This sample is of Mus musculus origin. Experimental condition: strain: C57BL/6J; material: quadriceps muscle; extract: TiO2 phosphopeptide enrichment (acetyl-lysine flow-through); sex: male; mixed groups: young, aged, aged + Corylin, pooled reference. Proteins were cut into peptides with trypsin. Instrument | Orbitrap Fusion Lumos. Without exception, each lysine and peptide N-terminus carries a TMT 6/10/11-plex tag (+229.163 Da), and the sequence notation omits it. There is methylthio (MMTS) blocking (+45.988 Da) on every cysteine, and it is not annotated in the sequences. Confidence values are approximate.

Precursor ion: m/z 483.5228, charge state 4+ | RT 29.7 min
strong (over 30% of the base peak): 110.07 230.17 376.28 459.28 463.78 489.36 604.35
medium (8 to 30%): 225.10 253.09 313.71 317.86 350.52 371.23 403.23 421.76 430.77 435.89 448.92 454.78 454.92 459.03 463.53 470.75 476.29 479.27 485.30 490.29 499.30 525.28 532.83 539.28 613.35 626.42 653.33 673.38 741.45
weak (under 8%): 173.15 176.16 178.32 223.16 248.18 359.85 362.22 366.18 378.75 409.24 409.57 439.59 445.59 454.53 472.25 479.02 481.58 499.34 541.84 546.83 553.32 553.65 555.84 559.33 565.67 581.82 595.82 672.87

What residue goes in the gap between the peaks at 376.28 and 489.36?
A difference of 113.08 is observed; it matches leucine or isoleucine (L/I), residue mass 113.08.

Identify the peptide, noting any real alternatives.
S[Phospho]GKEHIDHIK, very strong, 99%

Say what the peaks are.
  376.28 y1
  489.36 y2
  626.42 y3
  313.71 y3 2+
  741.45 y4
  371.23 y4 2+
  470.75 b4 2+
  539.28 b5 2+
  359.85 b5 3+
  595.82 b6 2+
  653.33 b7 2+
  435.89 b7 3+
  481.58 b8 3+
  362.22 y4-H2O 2+
  421.76 b4-H3PO4 2+
  490.29 b5-H3PO4 2+
  546.83 b6-H3PO4 2+
  604.35 b7-H3PO4 2+
  672.87 b8-H3PO4 2+
  459.03 p-H3PO4 4+
  479.02 p-H2O 4+
  479.27 p-NH3 4+
  225.10 int. DH-CO
  253.09 int. DH
  366.18 int. HID
  110.07 H immonium
  230.17 tag ion
  459.28 p-H3PO4 4+ iso1
  673.38 b8-H3PO4 2+ iso1

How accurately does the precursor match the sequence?
Calculated m/z 483.5234 implies an error of -1.3 ppm.

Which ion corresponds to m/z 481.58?
The annotation at m/z 481.58 is b8 3+, which stands for the first 8 residues (SGKEHIDH), charge 3+.

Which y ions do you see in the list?
y1, y2, y3 and y4.

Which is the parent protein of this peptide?
Caveolae-associated protein 4 (Cavin4, A2AMM0), residues 189 to 198.